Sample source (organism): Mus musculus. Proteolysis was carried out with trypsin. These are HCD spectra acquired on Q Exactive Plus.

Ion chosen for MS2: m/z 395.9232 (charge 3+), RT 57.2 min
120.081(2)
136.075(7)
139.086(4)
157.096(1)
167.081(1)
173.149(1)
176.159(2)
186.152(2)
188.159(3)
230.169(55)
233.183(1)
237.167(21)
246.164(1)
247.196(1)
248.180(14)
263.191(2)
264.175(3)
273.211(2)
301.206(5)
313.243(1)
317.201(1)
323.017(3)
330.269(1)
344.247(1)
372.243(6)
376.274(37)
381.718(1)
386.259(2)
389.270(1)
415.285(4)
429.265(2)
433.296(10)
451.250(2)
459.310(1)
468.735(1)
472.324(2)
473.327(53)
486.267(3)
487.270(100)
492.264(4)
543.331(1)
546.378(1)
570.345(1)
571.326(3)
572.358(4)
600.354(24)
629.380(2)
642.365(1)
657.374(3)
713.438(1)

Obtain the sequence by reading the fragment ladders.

The 3+ precursor ion, m/z 395.9232, has neutral mass 1184.748 Da.

b ions in order from the N-terminus, measured from a proton (1.007):
b1 301.206: +300.199 = A with the terminal +229.16
b2 372.243: +71.037 = A
b3 487.270: +115.027 = D
b4 600.354: +113.084 = L/I
b5 713.438: +113.084 = L/I
What is left from the last b ion to MH+ less water: 454.31 = a gap (could be K(+229.16) + P, in either order)

So far the sequence reads [+229.1629]-AADLL<454.31>, with masses in place of the unread parts. Each L may be isoleucine.

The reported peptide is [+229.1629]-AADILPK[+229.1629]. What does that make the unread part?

PK[+229.1629] accounts for the 454.31 gap (calc. 454.311).
The peptide's calculated mass is 1184.753 Da.

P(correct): 0.98
Assignments: 230.169 (whole tag), 237.167 (y2²⁺), 273.211 (a1), 301.206 (b1), 344.247 (a2), 372.243 (b2), 376.274 (y1), 473.327 (y2), 487.270 (b3), 572.358 (a4), 600.354 (b4), 713.438 (b5)